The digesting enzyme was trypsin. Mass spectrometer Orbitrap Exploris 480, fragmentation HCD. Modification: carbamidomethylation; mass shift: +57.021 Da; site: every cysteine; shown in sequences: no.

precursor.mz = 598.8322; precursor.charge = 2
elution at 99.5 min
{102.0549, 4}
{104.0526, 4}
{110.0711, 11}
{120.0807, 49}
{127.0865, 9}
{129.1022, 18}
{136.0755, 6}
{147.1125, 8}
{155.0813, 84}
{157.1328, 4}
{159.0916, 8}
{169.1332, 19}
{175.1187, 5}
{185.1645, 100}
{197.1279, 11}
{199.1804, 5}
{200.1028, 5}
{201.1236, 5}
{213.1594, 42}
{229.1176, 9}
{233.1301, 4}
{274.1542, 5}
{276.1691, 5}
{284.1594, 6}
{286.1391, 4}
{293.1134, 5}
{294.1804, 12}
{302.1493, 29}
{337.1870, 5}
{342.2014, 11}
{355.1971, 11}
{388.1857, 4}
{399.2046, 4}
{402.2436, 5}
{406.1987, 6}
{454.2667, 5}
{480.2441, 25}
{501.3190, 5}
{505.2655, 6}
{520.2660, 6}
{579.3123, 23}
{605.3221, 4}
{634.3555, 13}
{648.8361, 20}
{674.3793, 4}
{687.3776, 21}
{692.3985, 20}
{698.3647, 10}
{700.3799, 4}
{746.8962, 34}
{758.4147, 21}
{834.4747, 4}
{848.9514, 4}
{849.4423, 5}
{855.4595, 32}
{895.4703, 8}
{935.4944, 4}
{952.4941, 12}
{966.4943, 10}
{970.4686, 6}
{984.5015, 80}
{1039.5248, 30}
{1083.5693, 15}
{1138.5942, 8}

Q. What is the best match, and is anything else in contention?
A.
1) LVEYLVGEFK (near certain)

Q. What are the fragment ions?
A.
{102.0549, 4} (imm E)
{104.0526, 4} (none)
{110.0711, 11} (none)
{120.0807, 49} (imm F)
{127.0865, 9} (none)
{129.1022, 18} (y1-H2O)
{136.0755, 6} (imm Y)
{147.1125, 8} (y1)
{155.0813, 84} (none)
{157.1328, 4} (none)
{159.0916, 8} (none)
{169.1332, 19} (none)
{175.1187, 5} (none)
{185.1645, 100} (a2)
{197.1279, 11} (none)
{199.1804, 5} (none)
{200.1028, 5} (none)
{201.1236, 5} (int(VE-CO))
{213.1594, 42} (b2)
{229.1176, 9} (int(VE))
{233.1301, 4} (none)
{274.1542, 5} (none)
{276.1691, 5} (y2-H2O)
{284.1594, 6} (none)
{286.1391, 4} (int(VGE))
{293.1134, 5} (int(EY))
{294.1804, 12} (y2)
{302.1493, 29} (none)
{337.1870, 5} (none)
{342.2014, 11} (b3)
{355.1971, 11} (none)
{388.1857, 4} (none)
{399.2046, 4} (none)
{402.2436, 5} (none)
{406.1987, 6} (y3-NH3)
{454.2667, 5} (none)
{480.2441, 25} (y4)
{501.3190, 5} (none)
{505.2655, 6} (b4)
{520.2660, 6} (none)
{579.3123, 23} (y5)
{605.3221, 4} (none)
{634.3555, 13} (none)
{648.8361, 20} (none)
{674.3793, 4} (y6-H2O)
{687.3776, 21} (none)
{692.3985, 20} (y6)
{698.3647, 10} (none)
{700.3799, 4} (none)
{746.8962, 34} (none)
{758.4147, 21} (none)
{834.4747, 4} (none)
{848.9514, 4} (none)
{849.4423, 5} (none)
{855.4595, 32} (y7)
{895.4703, 8} (none)
{935.4944, 4} (none)
{952.4941, 12} (none)
{966.4943, 10} (y8-H2O)
{970.4686, 6} (none)
{984.5015, 80} (y8)
{1039.5248, 30} (none)
{1083.5693, 15} (y9)
{1138.5942, 8} (none)

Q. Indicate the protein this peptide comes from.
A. Chaperone protein DnaK (dnaK, Q1MN11, Rhizobium johnstonii), residues 231 to 240; the same sequence is also encoded elsewhere (other genes: 1).

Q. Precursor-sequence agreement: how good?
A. Since the calculated m/z is 598.8317, the error works out to +0.8 ppm.